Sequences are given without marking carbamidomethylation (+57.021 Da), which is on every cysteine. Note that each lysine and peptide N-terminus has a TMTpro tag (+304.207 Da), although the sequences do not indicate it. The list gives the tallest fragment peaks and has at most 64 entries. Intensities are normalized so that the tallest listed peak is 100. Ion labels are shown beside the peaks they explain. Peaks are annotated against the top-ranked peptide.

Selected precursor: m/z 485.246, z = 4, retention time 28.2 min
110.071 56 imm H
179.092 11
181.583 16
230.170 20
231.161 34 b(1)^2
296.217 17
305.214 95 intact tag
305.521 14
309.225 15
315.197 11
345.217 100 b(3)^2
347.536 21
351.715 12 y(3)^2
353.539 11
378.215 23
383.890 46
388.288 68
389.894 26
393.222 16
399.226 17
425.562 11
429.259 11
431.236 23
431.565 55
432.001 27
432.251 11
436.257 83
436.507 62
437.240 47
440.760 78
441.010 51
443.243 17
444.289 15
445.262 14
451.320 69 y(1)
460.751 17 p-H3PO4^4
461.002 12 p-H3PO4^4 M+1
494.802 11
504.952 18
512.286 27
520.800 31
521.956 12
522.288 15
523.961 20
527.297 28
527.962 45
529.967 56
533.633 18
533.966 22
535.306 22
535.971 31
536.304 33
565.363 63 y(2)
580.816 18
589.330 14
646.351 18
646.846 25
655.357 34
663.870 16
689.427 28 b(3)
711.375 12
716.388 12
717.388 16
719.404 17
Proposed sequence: RIDS[+79.9663]RGS[+79.9663]HNK
Confidence: almost certain
Alternative assignments: -
Formula: C62[13C]14H132N22[15N]4O28P2; Theoretical neutral mass: 1936.9531 Da; Intensity explained: 26%; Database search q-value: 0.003; Measured neutral mass: 1936.955 Da; Stretches of unproven order: I2-D3, S4-S7

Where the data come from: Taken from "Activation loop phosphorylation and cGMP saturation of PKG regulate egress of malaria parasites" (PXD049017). The material is from Plasmodium falciparum 3D7. Saponin-lysed schizonts, urea extraction, LysC/trypsin digestion, TMTpro 18-plex labelling, SMOAC (TiO2 and Fe-NTA) phosphopeptide enrichment, high-pH reversed-phase fractionation; nanoLC on 50 cm EASY-Spray column, Orbitrap DDA with HCD MS2 and SPS MS3. The peptides result from digestion with trypsin. Mass spectrometer: Orbitrap Eclipse. Fragmentation method: HCD.